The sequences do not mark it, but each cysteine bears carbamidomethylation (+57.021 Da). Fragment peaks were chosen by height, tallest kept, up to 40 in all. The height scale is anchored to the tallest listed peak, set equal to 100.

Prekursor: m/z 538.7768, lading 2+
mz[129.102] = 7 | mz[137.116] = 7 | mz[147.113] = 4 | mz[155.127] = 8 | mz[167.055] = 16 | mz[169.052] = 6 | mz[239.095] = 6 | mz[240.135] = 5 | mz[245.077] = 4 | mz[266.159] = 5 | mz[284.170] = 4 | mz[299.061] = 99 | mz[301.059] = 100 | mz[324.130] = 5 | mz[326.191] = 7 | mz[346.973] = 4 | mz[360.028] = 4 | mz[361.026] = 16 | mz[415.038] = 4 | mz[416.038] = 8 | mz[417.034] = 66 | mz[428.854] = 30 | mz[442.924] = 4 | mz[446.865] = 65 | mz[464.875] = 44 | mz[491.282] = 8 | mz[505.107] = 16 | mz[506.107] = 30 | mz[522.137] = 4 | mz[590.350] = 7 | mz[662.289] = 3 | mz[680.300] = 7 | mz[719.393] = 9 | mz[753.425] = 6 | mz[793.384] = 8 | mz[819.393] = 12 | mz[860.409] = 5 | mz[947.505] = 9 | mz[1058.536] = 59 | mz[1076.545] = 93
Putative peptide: EDLEVHQAK(+8) - 85%
Modifications: a heavy SILAC label on K9
Molecular formula: C39[13C]6H73N11[15N]2O17
Calculated mass: 1075.5389 Da
Bonds covered: 6 of 8
Observed mass: 1075.539 Da
Order not fixed by the main ion series: H6-A8
Identified fragments:
137.116 y1-H2O
155.127 y1
245.077 b2
491.282 y4
590.350 y5
719.393 y6
947.505 y8
1076.545 precursor

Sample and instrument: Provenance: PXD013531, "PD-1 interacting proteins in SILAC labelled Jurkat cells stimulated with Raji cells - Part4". The sample was prepared from Homo sapiens. Sample conditions: strain: Jurkat T cells with heavy-labelled Raji B cells; material: PD-1-OST affinity-purified complexes from cell lysate; extract: Strep-Tactin affinity purification. The sample was digested using trypsin. MS instrument: Orbitrap Fusion Lumos. Where isotope peaks gave a fragment's charge, it was converted to its singly charged m/z.